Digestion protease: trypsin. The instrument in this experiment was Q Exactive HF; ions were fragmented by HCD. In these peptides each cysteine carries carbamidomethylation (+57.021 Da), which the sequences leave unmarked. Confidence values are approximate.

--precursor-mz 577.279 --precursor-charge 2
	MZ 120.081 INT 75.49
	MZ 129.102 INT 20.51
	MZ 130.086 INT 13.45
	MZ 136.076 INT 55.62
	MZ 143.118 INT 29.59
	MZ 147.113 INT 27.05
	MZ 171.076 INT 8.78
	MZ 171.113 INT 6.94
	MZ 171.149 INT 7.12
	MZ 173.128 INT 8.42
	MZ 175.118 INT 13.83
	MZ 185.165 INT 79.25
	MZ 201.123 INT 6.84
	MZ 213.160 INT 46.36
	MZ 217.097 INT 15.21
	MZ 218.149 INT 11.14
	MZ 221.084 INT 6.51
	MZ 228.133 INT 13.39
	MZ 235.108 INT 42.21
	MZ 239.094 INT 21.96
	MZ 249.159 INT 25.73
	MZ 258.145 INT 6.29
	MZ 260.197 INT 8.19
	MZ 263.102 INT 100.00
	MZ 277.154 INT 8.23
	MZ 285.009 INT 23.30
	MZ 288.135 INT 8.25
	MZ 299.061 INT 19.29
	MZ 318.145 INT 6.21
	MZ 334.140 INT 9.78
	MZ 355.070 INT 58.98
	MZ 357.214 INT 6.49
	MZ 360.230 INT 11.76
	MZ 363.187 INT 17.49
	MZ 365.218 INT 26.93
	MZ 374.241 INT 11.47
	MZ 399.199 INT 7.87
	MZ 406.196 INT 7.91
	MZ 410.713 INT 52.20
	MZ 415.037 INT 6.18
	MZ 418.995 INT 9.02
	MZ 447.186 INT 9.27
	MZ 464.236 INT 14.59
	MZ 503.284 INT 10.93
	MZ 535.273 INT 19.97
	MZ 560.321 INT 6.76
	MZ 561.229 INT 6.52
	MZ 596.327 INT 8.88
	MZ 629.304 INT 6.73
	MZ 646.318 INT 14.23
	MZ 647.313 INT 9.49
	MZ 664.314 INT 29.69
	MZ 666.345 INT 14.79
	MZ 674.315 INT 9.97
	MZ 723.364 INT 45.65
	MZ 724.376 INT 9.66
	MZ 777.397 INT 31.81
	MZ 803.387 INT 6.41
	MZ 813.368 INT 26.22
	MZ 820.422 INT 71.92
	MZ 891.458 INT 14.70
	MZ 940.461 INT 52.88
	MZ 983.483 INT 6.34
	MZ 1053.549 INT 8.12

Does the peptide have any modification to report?
None.

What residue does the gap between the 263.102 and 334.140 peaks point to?
Observed 71.038, residue mass 71.037, matched to alanine (A).

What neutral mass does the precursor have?
Computed: 1152.543 Da. Method: (m/z − 1.00728) × 2.

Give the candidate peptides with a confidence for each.
FDAPGYENLK (prob. 99%)

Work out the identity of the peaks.
263.102: b2
120.081: immonium F
820.422: y7
136.076: immonium Y
410.713: y7^2
723.364: y6
235.108: a2
147.113: y1
129.102: y1-H2O
666.345: y5
891.458: y8
130.086: y1-NH3
228.133: internal-NL
374.241: y3
503.284: y4
674.315: internal-PGYENL
334.140: b3
447.186: internal-PGYE
260.197: y2
561.229: internal-PGYEN
357.214: y3-NH3
803.387: y7-NH3
318.145: internal-PGY

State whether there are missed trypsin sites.
No missed sites.